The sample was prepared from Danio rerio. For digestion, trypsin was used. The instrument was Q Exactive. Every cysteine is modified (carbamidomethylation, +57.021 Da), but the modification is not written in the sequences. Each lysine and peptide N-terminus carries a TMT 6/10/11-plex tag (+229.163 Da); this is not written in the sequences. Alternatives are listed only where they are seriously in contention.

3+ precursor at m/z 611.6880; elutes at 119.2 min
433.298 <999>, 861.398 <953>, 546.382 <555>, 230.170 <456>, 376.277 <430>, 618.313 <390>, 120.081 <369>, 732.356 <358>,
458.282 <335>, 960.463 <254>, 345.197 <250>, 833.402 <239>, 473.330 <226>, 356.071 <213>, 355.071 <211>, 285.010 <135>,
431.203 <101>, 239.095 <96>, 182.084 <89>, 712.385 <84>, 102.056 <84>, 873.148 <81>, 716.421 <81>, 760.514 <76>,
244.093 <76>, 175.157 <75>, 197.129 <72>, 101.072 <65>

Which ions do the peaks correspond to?
102.056	Imm-E
230.170	whole tag
244.093	internal-NE
345.197	b1
376.277	y1
433.298	y2
458.282	b2
546.382	y3
618.313	b3
732.356	b4
760.514	y5
833.402	a5
861.398	b5
960.463	b6

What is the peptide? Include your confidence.
DICNEVLTLLGK
Reliability: high
Runners-up: none in contention

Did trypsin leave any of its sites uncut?
Missed cleavages: none.

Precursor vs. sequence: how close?
-3.3 ppm, based on a calculated m/z of 611.6900.

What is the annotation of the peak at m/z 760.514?
m/z 760.514 is labelled y5, which refers to the last 5 residues (TLLGK), charge 1+.

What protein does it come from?
Tyrosine 3-monooxygenase/tryptophan 5-monooxygenase activation protein, theta polypeptide a (ywhaqa, Q7ZUM0), residues 92 to 103.